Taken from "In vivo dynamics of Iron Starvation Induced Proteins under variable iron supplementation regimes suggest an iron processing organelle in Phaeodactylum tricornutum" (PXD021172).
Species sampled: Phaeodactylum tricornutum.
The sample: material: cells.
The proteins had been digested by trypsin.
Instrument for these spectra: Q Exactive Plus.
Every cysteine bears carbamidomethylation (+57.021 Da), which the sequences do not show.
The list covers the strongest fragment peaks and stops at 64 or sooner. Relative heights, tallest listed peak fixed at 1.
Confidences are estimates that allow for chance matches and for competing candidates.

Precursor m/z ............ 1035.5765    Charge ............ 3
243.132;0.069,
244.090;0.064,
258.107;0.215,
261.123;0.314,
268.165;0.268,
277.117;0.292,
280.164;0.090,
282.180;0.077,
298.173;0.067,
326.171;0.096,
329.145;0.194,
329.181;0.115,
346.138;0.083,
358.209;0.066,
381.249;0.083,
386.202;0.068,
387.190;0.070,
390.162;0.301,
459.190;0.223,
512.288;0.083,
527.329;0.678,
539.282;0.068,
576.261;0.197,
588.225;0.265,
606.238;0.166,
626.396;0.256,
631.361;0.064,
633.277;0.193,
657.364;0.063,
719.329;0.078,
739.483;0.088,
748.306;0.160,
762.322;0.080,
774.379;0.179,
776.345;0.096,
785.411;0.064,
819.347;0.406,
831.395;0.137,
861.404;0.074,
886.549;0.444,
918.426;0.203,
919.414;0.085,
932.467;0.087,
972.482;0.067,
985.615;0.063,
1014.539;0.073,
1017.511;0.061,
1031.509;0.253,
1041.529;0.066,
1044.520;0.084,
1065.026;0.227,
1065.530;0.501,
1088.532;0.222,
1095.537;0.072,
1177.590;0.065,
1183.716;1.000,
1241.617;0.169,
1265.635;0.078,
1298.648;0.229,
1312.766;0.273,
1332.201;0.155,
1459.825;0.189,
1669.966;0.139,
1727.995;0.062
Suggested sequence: VLDQSIEFVYALGPIFEPTVFLVPGVVR 0.90
PTMs: none | Calculated monoisotopic mass: 3103.6998 Da | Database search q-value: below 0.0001 | Stretches of unproven order: V1-E7, V9-A11, L12-G13, P14-I15, P18-T19, P24-R28
Matched peaks: 527.329 (y5), 626.396 (y6), 739.483 (y7), 886.549 (y8), 985.615 (y9), 1183.716 (y11), 1312.766 (y12), 1459.825 (y13), 1669.966 (y15), 785.411 (b7), 932.467 (b8), 1265.635 (b11), 268.165 (int. LGP), 280.164 (int. PTV-H2O), 298.173 (int. PTV), 329.181 (int. QSI), 358.209 (int. PIF), 381.249 (int. LGPI)